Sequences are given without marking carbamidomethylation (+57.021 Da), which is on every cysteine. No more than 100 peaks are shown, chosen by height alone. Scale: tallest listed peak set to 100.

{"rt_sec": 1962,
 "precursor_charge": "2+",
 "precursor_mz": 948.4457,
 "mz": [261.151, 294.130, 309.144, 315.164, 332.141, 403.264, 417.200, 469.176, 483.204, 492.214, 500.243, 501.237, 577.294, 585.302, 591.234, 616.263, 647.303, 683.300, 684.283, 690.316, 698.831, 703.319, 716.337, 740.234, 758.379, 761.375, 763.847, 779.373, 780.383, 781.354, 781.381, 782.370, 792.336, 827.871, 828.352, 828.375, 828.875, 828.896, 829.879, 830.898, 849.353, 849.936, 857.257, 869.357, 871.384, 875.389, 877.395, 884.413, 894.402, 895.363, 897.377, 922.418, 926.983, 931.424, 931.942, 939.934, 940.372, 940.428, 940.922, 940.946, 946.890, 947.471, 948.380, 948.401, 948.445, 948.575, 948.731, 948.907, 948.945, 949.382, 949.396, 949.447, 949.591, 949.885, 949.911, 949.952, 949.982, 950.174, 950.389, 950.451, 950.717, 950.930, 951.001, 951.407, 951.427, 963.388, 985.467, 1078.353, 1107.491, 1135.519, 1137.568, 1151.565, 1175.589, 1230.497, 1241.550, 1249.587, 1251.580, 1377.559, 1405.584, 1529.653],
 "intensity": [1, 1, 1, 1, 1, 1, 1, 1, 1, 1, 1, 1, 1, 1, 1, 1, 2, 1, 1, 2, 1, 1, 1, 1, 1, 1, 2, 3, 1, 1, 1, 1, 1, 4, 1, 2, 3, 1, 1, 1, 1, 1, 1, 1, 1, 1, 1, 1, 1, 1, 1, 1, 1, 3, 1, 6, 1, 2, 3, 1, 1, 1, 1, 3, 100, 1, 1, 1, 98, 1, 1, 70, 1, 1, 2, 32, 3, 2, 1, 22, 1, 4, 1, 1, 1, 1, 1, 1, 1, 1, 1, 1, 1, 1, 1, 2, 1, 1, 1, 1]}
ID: LQEEFNQLDCTDKQK (confident, 99%)
Mods: only the fixed ones
Molecular formula: C79H126N22O30S
Calculated monoisotopic mass: 1894.8731 Da
Precursor mass error: +2.0 ppm
Precursor neutral mass: 1894.877 Da
Order taken from the database: L1-Q2, Q7-L8, C10-D12, K13-Q14
Labelled peaks:
parent^2	948.445
parent-NH3^2	939.934
y13^2	827.871
y13^2+2i	828.875
y6	779.373
parent-NH3^2+2i	940.922
b5	647.303
parent-NH3^2+i	940.428
y13^2+i	828.375
y10	1249.587
y11-NH3^2	690.316
y3	403.264
b14^2	875.389
y7	894.402
b4	500.243
y6+i	780.383
y9	1135.519
b8-NH3	985.467
y6+2i	781.381
b7-H2O	871.384
y11^2	698.831
y6-H2O	761.375
b4-NH3	483.204

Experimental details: Origin (species): Adineta vaga. The sample: material: whole animal soluble protein extract. Proteolytic enzyme: trypsin. The mass spectrometer was timsTOF Pro.